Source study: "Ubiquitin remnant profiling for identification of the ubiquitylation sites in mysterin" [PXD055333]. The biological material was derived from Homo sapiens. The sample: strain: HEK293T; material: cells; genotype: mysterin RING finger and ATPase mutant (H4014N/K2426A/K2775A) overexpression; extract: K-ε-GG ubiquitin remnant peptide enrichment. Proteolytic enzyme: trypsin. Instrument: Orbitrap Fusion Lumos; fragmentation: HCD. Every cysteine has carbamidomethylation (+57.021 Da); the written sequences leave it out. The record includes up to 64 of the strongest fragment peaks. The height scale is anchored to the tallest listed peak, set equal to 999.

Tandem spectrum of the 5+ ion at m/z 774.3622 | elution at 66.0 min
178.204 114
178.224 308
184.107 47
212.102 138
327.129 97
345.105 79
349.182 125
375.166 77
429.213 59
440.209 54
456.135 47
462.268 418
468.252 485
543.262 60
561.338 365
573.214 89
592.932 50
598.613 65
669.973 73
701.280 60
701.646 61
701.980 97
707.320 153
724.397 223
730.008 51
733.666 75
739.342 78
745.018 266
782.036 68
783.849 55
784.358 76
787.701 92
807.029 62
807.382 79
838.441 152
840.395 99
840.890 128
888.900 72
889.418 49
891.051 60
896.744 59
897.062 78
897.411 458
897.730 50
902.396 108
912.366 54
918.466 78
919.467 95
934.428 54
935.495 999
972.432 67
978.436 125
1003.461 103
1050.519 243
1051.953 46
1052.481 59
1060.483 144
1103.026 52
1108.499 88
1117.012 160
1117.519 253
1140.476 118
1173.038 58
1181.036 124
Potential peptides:
#1 HGGYKPSDEHK[GG]TDLNPDNLQGGDDLDPNYVLSSR (95%)
PTMs: a diglycine remnant of ubiquitin on K11; Calculated monoisotopic mass: 3866.7732 Da; Precursor error: +0.4 ppm; Cleavages seen: 17 of 33; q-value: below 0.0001; Taxon: Homo sapiens; Measured neutral mass: 3866.775 Da
Marked peaks:
184.107: internal-NP-CO
212.102: internal-NP
327.129: internal-NPD
345.105: internal-GGDD
349.182: y3
375.166: internal-PNY
462.268: y4
468.252: y8^2
543.262: b5
561.338: y5
598.613: b15^3
707.320: b18^3
724.397: y6
745.018: b19^3
783.849: b13^2
787.701: b20^3
838.441: y7
840.395: b14^2
840.890: b14^2 M+1
888.900: b15-NH3^2
897.411: b15^2
902.396: b24^3
918.466: y8-NH3
935.495: y8
978.436: b26^3
1003.461: b17^2
1050.519: y9
1051.953: b18-NH3^2
1060.483: b18^2
1108.499: b10
1117.012: b19^2
1117.519: b19^2 M+1
1181.036: b20^2